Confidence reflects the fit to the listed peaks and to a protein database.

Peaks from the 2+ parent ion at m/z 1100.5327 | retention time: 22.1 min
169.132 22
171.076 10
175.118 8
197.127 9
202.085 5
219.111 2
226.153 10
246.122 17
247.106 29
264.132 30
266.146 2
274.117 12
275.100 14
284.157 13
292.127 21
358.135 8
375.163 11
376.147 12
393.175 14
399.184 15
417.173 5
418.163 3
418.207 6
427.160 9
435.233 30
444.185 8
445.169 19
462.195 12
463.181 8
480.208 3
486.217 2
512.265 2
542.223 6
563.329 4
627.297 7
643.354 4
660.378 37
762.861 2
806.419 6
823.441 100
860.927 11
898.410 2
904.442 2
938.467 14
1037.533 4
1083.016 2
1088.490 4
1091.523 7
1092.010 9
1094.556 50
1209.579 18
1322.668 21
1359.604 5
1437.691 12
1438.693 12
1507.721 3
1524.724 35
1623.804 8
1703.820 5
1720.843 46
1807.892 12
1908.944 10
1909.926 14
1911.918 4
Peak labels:
| m/z | ion |
|---|---|
| 175.118 | y1 |
| 435.233 | y3 |
| 563.329 | y4 |
| 660.378 | y5 |
| 823.441 | y6 |
| 938.467 | y7 |
| 1037.533 | y8 |
| 1094.556 | y9 |
| 1209.579 | y10 |
| 1322.668 | y11 |
| 1437.691 | y12 |
| 1524.724 | y13 |
| 762.861 | y13 2+ |
| 1623.804 | y14 |
| 1720.843 | y15 |
| 860.927 | y15 2+ |
| 1807.892 | y16 |
| 904.442 | y16 2+ |
| 292.127 | b2 |
| 393.175 | b3 |
| 480.208 | b4 |
| 418.207 | y3-NH3 |
| 643.354 | y5-NH3 |
| 806.419 | y6-NH3 |
| 1703.820 | y15-NH3 |
| 274.117 | b2-H2O |
| 275.100 | b2-NH3 |
| 375.163 | b3-H2O |
| 376.147 | b3-NH3 |
| 462.195 | b4-H2O |
| 463.181 | b4-NH3 |
| 1088.490 | b10-H2O |
| 1359.604 | b13-H2O |
| 264.132 | a2 |
| 1091.523 | parent-H2O 2+ |
| 1092.010 | parent-NH3 2+ |
| 169.132 | PV-CO internal |
| 197.127 | PV internal |
| 226.153 | PK internal |
| 266.146 | SPV-H2O internal |
| 284.157 | SPV internal |
| 399.184 | PVSD internal |
| 512.265 | PVSDL internal |
| 627.297 | PVSDLD internal |
| 1438.693 | y12 13C |
ID: QYTSPVSDLDGVDYPKPYR (prob. 0.99)
Modified residues: none | Elemental formula: C99H146N24O33 | Monoisotopic mass: 2199.0484 Da | Intensity explained: 81% | Bond coverage: 16 of 18 | Precursor neutral mass: 2199.051 Da | Cleavage: one end was not made by the enzyme

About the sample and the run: The peptides come from proteins digested with trypsin. The spectra were recorded with HCD fragmentation.